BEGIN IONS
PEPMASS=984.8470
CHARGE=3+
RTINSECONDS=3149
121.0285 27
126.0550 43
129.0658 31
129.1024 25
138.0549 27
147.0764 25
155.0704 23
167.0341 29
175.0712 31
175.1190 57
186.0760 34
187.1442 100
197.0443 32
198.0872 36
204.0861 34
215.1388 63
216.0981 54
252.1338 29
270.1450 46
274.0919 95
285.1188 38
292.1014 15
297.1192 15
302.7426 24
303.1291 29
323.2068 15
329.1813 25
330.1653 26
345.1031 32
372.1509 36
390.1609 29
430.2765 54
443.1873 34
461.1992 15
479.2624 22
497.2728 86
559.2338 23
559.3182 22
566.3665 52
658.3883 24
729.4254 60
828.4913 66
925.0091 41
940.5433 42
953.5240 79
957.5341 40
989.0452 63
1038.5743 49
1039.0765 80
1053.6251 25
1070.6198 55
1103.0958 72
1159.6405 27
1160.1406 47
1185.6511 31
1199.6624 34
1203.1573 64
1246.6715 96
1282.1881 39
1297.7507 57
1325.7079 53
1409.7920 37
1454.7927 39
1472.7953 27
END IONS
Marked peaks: 129.0658: int. AG, 147.0764: a2, 175.0712: b2, 175.1190: y1, 198.0872: int. SQ-H2O, 216.0981: int. SQ, 285.1188: b3-H2O, 303.1291: b3, 330.1653: int. SLE, 372.1509: b4-H2O, 390.1609: b4, 430.2765: y4, 443.1873: b5-H2O, 461.1992: b5, 559.3182: y5, 658.3883: y6, 729.4254: y7, 828.4913: y8, 925.0091: y17++, 953.5240: y18++, 957.5341: y9, 989.0452: y19++, 1038.5743: y20++, 1039.0765: y20++ isotope, 1070.6198: y10, 1103.0958: y21++, 1159.6405: y22++, 1160.1406: y22++ isotope, 1199.6624: y11, 1203.1573: y23++, 1246.6715: y24++, 1282.1881: y25++, 1325.7079: y26++, 1409.7920: y13
Proposed peptide: SSQSASSLEVAGPGREPLELEVAVEALAR
Conf.: firm, 99%
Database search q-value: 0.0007; From protein: Breast cancer anti-estrogen resistance protein 1 (BCAR1, P56945); Order taken from the database: P13-E16, P17-L18, A26-A28

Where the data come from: The study's record names Caenorhabditis elegans and Homo sapiens. Sample details: strain: HEK293; material: cells; genotype: HA::AdipoR2 stable expression; extract: anti-HA immunoprecipitate; method: Q Exactive HF, HCD. The proteins underwent trypsin digestion. Spectra were acquired by HCD fragmentation.